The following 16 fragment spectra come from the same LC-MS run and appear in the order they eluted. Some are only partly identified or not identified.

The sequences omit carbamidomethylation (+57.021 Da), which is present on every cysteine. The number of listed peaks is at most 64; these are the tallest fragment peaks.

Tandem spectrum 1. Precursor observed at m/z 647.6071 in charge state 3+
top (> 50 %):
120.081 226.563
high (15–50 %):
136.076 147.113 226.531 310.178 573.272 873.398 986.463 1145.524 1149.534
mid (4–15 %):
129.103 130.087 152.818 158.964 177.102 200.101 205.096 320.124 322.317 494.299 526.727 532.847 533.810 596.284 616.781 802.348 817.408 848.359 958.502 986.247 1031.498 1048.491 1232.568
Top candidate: FGDEEMSPEEEKEEQK
Confidence: 90%
Other possibilities: none in contention
Elemental formula: C80H121N19O35S; Cleavages seen: 6 of 15; Order taken from the database: F1-G2, E4-M6, E9-Q15
Fragment assignments: 120.08 is imm F, 1145.52 is y9, 573.27 is y9++, 147.11 is y1, 129.10 is y1-H2O, 802.35 is y13-H2O++, 1232.57 is y10, 616.78 is y10++, 177.10 is a2, 205.10 is b2, 1048.49 is y8, 320.12 is b3, 130.09 is y1-NH3

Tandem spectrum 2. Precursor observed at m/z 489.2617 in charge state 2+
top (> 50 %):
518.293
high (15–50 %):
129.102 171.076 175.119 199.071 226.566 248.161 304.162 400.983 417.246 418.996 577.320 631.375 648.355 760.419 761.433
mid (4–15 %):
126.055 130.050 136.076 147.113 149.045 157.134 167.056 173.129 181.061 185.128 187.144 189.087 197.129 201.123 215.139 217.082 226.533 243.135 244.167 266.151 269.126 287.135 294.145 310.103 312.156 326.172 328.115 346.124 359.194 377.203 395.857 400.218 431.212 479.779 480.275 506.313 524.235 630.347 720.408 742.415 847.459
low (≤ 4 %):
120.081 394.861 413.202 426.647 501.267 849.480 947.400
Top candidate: ESLASIETK
Confidence: 99%
Other possibilities: none in contention
Elemental formula: C41H72N10O17; Cleavages seen: 6 of 8; Order taken from the database: E1-S2, S5-I6
Fragment assignments: 199.07 is b2-H2O, 648.36 is y6, 577.32 is y5, 129.10 is y1-H2O, 248.16 is y2, 761.43 is y7, 189.09 is a2, 217.08 is b2, 312.16 is b3-H2O, 359.19 is y3-H2O, 147.11 is y1, 630.35 is y6-H2O, 377.20 is y3, 431.21 is internal SIET
Looks chimeric with: ESEITLER [z=2] - 175.12 is y1, 304.16 is y2, 346.12 is b3, 417.25 is y3, 518.29 is y4, 631.38 is y5, 760.42 is y6

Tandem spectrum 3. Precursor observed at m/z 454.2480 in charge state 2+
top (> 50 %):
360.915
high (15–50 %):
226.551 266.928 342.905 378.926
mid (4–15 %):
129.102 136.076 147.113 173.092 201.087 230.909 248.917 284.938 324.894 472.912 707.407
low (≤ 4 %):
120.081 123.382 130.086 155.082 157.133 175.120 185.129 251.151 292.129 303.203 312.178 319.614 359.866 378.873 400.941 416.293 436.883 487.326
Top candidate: AEGYALGVK
Confidence: 90%
Other possibilities: none in contention
Elemental formula: C41H66N10O13; Cleavages seen: 4 of 8; Order taken from the database: A1-E2, G3-Y4, A5-L6, G7-V8
Fragment assignments: 173.09 is a2, 136.08 is imm Y, 129.10 is y1-H2O, 707.41 is y7, 147.11 is y1, 201.09 is b2, 487.33 is y5, 303.20 is y3, 130.09 is y1-NH3

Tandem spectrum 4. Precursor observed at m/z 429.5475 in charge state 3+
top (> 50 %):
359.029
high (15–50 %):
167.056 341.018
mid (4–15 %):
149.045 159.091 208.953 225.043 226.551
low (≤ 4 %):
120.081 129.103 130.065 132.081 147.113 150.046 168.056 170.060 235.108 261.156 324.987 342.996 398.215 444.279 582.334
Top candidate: WGSSTWALHNK
Confidence: 90%
Other possibilities: none in contention
Elemental formula: C59H83N17O16; Cleavages seen: 4 of 10; Order taken from the database: W1-W6, A7-L8
Fragment assignments: 159.09 is imm W, 129.10 is y1-H2O, 398.22 is y3, 261.16 is y2, 582.33 is y5, 147.11 is y1

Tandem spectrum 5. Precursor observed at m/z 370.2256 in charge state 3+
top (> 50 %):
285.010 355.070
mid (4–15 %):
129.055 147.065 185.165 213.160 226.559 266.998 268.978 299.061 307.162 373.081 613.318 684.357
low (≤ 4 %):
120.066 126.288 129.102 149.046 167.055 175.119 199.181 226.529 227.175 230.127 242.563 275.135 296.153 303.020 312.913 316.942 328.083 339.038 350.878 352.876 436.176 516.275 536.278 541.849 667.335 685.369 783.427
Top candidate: VLLVAPGHFR
Confidence: 90%
Other possibilities: none in contention
Elemental formula: C53H85N15O11; Cleavages seen: 6 of 9; Order taken from the database: V1-L2, P6-G7, H8-F9
Fragment assignments: 185.17 is a2, 613.32 is y5, 213.16 is b2, 307.16 is y5++, 684.36 is y6, 783.43 is y7, 175.12 is y1, 230.13 is y3++, 667.34 is y6-NH3

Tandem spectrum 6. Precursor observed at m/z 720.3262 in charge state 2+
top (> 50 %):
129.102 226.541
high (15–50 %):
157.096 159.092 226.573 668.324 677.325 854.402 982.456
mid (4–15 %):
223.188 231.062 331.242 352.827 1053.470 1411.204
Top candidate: GVDDAQWEGTYAK
Confidence: 90%
Other possibilities: none in contention
Elemental formula: C63H90N16O23; Cleavages seen: 4 of 12; Order taken from the database: G1-V2, D3-A5, E8-K13
Fragment assignments: 129.10 is a2, 854.40 is y7, 157.10 is b2, 668.32 is y6, 159.09 is imm W, 982.46 is y8, 231.06 is internal DD

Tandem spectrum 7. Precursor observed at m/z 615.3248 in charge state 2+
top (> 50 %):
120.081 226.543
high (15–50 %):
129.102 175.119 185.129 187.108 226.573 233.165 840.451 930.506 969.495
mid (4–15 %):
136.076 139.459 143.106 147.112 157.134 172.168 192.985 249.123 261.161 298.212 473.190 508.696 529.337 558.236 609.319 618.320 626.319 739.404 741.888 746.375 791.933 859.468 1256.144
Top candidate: LFETLSQTYK
Confidence: 99%
Other possibilities: none in contention
Elemental formula: C57H88N12O18; Cleavages seen: 5 of 9; Order taken from the database: L1-F2, S6-Y9
Fragment assignments: 120.08 is imm F, 233.17 is a2, 129.10 is y1-H2O, 969.50 is y8, 840.45 is y7, 626.32 is y5, 739.40 is y6, 261.16 is b2, 147.11 is y1, 136.08 is imm Y

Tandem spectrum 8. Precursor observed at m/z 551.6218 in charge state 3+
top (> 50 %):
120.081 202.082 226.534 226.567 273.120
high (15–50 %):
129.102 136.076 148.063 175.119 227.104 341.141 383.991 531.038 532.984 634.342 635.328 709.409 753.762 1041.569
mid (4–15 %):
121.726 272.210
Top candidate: SNALPENAFAVINHR
Confidence: 90%
Other possibilities: none in contention
Elemental formula: C72H113N23O22; Cleavages seen: 6 of 14; Order taken from the database: S1-N2, P5-E6, N7-F9, A10-H14
Fragment assignments: 120.08 is imm F, 202.08 is b2, 273.12 is b3, 709.41 is y6, 634.34 is y11++, 1041.57 is y9, 227.10 is internal PE, 175.12 is y1

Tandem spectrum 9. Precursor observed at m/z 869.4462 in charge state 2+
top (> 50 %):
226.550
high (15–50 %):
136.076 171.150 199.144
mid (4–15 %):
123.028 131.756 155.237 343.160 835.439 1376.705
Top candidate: VVYGGGAADISCSLAVAK
Confidence: 60%
Other possibilities: none in contention
Fragment assignments: 136.08 is imm Y, 199.14 is b2, 171.15 is a2, 835.44 is y8, 1376.71 is y15

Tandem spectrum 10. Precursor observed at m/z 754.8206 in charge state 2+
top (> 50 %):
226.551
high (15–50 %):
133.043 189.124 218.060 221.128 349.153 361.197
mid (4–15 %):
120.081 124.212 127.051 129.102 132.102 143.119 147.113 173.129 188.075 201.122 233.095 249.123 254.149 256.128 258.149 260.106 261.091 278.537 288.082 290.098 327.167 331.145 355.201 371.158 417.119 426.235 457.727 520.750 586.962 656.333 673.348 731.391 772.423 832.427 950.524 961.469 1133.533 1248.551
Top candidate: MEDGDEAALTDWR
Confidence: 90%
Other possibilities: none in contention
Elemental formula: C62H93N17O25S; Cleavages seen: 5 of 12; Order taken from the database: M1-E2, G4-D5, A7-D11, W12-R13
Fragment assignments: 361.20 is y2, 233.10 is a2, 1248.55 is y11, 961.47 is y8, 832.43 is y7, 1133.53 is y10, 261.09 is b2

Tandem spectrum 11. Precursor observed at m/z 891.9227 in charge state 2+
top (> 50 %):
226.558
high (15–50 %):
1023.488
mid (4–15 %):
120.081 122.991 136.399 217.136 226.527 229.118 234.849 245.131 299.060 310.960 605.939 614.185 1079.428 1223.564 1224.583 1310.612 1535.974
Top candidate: MIVESAEPGSPAFEYR
Confidence: 90%
Other possibilities: none in contention
Elemental formula: C79H119N19O26S; Cleavages seen: 4 of 15; Order taken from the database: M1-I2, V3-E4, A6-E7, P8-R16
Fragment assignments: 1023.49 is y9, 217.14 is a2, 245.13 is b2, 1310.61 is y12, 120.08 is imm F, 1223.56 is y11

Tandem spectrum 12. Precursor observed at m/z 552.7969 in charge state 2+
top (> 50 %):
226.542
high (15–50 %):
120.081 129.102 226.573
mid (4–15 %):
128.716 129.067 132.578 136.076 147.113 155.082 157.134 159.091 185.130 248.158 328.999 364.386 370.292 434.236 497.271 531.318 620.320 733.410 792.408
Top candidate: QALGGMLWTK
Confidence: 90%
Other possibilities: none in contention
Elemental formula: C50H81N13O13S; Cleavages seen: 4 of 9; Order taken from the database: Q1-L3, G4-L7
Fragment assignments: 129.10 is y1-H2O, 159.09 is imm W, 792.41 is y7, 434.24 is y3, 147.11 is y1, 248.16 is y2

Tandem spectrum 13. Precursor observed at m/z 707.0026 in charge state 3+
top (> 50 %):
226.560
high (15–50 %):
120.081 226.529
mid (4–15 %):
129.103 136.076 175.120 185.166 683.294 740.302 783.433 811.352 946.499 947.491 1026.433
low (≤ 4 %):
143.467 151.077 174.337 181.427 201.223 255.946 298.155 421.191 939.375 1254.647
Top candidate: LVGRDLEYFSQAGFDMDR
Confidence: 90%
Other possibilities: none in contention
Elemental formula: C93H139N25O30S; Cleavages seen: 8 of 17; Order taken from the database: L1-E7, S10-Q11, F14-D15, M16-D17
Fragment assignments: 120.08 is imm F, 946.50 is b8, 136.08 is imm Y, 740.30 is y6, 811.35 is y7, 783.43 is b7, 175.12 is y1, 1026.43 is y9, 185.17 is a2, 683.29 is y5, 421.19 is y3

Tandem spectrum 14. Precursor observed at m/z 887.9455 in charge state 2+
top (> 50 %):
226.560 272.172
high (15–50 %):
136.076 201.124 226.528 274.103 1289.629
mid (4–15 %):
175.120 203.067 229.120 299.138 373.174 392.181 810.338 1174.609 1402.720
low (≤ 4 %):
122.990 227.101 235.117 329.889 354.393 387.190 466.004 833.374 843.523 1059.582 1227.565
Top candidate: SDAVIDDTDAALQLATR
Confidence: 90%
Other possibilities: none in contention
Elemental formula: C73H123N21O30; Cleavages seen: 7 of 16; Order taken from the database: S1-D2, T8-T16
Fragment assignments: 274.10 is b3, 1289.63 is y12, 1402.72 is y13, 373.17 is b4, 175.12 is y1, 1174.61 is y11, 203.07 is b2, 1059.58 is y10

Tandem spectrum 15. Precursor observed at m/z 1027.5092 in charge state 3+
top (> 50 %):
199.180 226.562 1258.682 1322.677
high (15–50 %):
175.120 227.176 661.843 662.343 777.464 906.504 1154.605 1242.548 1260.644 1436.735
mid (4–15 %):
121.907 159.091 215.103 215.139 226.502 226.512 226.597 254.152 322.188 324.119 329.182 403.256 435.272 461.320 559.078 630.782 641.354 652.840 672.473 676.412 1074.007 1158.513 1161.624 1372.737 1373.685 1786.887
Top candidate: LIVDEATSDDNSVATLNPATM[Oxidation]ETLQLFR
Confidence: 90%
Other possibilities: none in contention
Elemental formula: C131H214N34O49S; Cleavages seen: 10 of 27; Order taken from the database: V3-A6, T7-L16, P18-M21, L24-Q25
Fragment assignments: 1322.68 is y11, 1258.68 is y11-CH4SO, 199.18 is a2, 662.34 is y11++ iso1, 1436.74 is y12, 661.84 is y11++, 227.18 is b2, 175.12 is y1, 777.46 is y6, 1242.55 is b12-H2O, 906.50 is y7, 329.18 is internal TLN, 435.27 is y3, 1161.62 is y10-CH4SO, 652.84 is y11-H2O++, 641.35 is b6, 322.19 is y2, 215.10 is internal VD, 215.14 is internal TL, 676.41 is y5

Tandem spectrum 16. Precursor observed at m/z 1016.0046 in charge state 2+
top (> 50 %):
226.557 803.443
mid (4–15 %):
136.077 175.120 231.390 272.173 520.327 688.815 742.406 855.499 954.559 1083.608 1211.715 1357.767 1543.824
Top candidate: DGVSEGEFQQVIDLELPR
Confidence: 90%
Other possibilities: none in contention
Elemental formula: C88H139N23O32; Cleavages seen: 7 of 17; Order taken from the database: D1-E5, G6-E7, F8-Q10, D13-L16
Fragment assignments: 272.17 is y2, 954.56 is y8, 742.41 is y6, 1357.77 is y11, 855.50 is y7, 1543.82 is y13, 175.12 is y1

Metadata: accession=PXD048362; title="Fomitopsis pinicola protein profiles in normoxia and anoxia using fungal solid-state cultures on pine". Organism: Fomitopsis pinicola. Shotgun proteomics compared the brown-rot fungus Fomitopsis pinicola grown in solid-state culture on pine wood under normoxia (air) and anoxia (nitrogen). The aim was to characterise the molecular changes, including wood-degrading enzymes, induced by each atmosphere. Protein digestion was performed with trypsin. Instrument | Orbitrap Exploris 480.